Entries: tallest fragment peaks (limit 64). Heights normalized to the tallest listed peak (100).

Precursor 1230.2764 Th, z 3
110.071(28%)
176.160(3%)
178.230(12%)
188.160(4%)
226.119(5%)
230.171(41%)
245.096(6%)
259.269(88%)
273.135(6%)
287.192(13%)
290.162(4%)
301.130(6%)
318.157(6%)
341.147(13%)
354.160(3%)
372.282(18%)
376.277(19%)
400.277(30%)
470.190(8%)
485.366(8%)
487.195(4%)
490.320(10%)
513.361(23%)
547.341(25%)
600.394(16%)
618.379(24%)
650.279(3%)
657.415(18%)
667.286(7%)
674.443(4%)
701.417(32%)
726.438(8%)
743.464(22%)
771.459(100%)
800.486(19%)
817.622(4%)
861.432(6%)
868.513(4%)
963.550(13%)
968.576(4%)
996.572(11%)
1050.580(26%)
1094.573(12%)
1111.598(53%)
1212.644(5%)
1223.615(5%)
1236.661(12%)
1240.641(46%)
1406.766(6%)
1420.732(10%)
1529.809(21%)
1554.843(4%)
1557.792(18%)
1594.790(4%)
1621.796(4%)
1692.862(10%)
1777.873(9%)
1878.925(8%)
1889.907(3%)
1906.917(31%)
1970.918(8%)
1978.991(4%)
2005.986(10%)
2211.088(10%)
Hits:
  [TMT6plex]-GILSGNLQ[Deamidated]DEPMHYGEVFGLWSYVM[Oxidation]AGNK[TMT6plex] picked at isotope +1 [more likely than not, 70%]
Observed mass: 3687.807 Da (M+1 peak)
Interpreted peaks: H immonium (110.071); intact tag (230.171); int. HY-CO (273.135); b1 (287.192); int. HY (301.130); a2 (372.282); y1 (376.277); b2 (400.277); a3 (485.366); int. HYGE (487.195); y2 (490.320); b3 (513.361); y3 (547.341); b4 (600.394); y4 (618.379); b5 (657.415); y5-CH4SO (701.417); a6 (743.464); b6 (771.459); y6-CH4SO (800.486); y7-CH4SO (963.550); y8-CH4SO (1050.580); y9-CH4SO (1236.661); b10-NH3 (1240.641); y11-CH4SO (1406.766)

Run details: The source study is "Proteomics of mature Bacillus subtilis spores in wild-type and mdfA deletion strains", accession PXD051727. Origin (species): Bacillus subtilis PY79. Conditions of this sample: strain: PY79; material: mature spores; extract: high pH reversed-phase peptide fraction; fraction: 6. Digestion was done with trypsin. The instrument was Orbitrap Fusion.